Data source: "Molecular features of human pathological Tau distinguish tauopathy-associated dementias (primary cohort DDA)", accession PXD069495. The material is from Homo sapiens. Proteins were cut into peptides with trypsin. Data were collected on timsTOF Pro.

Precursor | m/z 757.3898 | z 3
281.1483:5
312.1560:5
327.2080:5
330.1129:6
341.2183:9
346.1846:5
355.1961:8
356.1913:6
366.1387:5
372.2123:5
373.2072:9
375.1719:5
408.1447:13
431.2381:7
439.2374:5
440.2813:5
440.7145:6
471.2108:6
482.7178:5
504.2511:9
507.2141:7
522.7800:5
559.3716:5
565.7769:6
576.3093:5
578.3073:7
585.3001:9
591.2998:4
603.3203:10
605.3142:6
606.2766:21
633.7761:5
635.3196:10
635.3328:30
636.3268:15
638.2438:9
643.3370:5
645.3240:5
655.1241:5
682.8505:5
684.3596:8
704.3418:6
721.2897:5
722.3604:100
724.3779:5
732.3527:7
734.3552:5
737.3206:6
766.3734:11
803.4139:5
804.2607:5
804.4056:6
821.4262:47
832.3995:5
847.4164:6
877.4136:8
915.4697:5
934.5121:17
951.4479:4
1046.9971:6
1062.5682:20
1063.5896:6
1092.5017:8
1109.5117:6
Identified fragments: 431.2381 is y4 | 578.3073 is y5 +F | 635.3196 is y6 +G | 722.3604 is y7 +S | 821.4262 is y8 +V | 934.5121 is y9 +I | 1062.5682 is y10 +Q | 373.2072 is b4 | 504.2511 is b5 +M | 603.3203 is b6 +V | 766.3734 is b7 +Y | 1109.5117 is b10 +EDV | 704.3418 is y7-H2O | 803.4139 is y8-H2O | 804.4056 is y8-NH3 | 522.7800 is y10-H2O++ | 355.1961 is b4-H2O | 585.3001 is b6-H2O | 877.4136 is b8-H2O | 341.2183 is internal VQI
Proposed peptide: SATLMVYEDVVQIVSGFQGAR - 99%
Intensity explained: 51%
Protein match: Protein FAM171A1 (FAM171A1, Q5VUB5)
Organism: Homo sapiens
Observed mass: 2269.148 Da